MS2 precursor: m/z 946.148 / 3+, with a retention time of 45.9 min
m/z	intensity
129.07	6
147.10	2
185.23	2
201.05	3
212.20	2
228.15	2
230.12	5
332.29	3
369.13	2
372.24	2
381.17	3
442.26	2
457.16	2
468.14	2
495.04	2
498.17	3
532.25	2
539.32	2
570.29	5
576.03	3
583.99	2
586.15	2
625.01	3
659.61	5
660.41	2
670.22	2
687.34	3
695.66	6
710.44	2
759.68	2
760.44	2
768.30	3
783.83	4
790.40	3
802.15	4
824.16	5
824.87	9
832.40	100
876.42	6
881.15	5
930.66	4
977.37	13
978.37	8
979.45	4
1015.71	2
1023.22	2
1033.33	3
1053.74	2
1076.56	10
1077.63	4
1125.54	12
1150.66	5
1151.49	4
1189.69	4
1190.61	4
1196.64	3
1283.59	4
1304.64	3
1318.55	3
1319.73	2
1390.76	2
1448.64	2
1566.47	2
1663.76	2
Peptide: VKQVDLHSDQPAAEELVTSEQSLGQK
Confidence: 99%
Alternative assignments: none
Intensity explained: 34% | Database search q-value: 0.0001
Ion assignments: y1-H2O+ = 129.07 | y1+ = 147.10 | b2+ = 228.15 | y3+ = 332.29 | y5+ = 532.25 | b5+ = 570.29 | b10++ = 576.03 | b13++ = 695.66 | b15++ = 824.87 | y8+ = 876.42 | b16++ = 881.15 | b17++ = 930.66 | y9+ = 977.37 | y9+ M+1 = 978.37 | y10+ = 1076.56 | y21-NH3++ or y21-H2O++ = 1125.54 | b10+ = 1150.66 | b10+ M+1 = 1151.49 | y11+ = 1189.69 | b22++ = 1196.64

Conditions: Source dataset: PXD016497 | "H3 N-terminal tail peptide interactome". The biological source of the sample is Xenopus laevis. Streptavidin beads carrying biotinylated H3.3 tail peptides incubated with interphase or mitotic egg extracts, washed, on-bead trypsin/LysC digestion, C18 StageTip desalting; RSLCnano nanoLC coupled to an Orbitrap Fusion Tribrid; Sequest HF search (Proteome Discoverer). The sample: material: egg extract; extract: biotinylated H3.3 N-terminal tail peptide pull-down, streptavidin beads. The protease used was trypsin. The peptide ions were fragmented by HCD. Low-resolution MS/MS; allow 0.5 m/z on fragment masses.